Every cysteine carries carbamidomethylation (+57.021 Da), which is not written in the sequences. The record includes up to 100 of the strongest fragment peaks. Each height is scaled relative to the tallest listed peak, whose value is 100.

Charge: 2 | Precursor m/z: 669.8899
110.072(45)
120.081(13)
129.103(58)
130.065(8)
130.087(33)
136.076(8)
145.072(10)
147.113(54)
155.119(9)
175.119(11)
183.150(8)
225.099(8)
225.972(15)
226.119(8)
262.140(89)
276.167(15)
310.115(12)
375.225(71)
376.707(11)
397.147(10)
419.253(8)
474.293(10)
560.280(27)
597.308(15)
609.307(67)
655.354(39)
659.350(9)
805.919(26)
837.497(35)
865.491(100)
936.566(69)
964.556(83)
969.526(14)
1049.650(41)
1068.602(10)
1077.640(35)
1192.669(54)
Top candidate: VRDVQGPLVLDK (high, 99%)
Modifications: none; Chemical formula: C59H103N17O18; Share of listed intensity explained: 69%; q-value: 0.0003; Protein match: Complex I intermediate-associated protein 30, mitochondrial (Ndufaf1, Q9CWX2); Residues: 268-279; Species: Mus musculus; Precursor neutral mass: 1337.765 Da
Peaks accounted for:
129.103: y1-18
130.087: y1-17
147.113: y1
262.140: y2
375.225: y3
376.707: b7^2
474.293: y4
655.354: b6
837.497: a8
865.491: b8
936.566: a9
964.556: b9
1049.650: a10
1077.640: b10
1192.669: b11

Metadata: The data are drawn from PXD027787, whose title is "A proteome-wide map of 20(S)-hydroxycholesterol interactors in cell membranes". The sample under study is from Mus musculus. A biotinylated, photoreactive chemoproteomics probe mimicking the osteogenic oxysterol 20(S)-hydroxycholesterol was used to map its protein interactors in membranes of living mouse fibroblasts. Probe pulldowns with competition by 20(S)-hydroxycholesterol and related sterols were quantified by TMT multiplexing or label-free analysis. Recorded for this sample: strain: NIH3T3; material: cell lysate; extract: biotinylated 20(S)-hydroxycholesterol probe pulldown. Cleaved with trypsin. Which fragmentation method? HCD.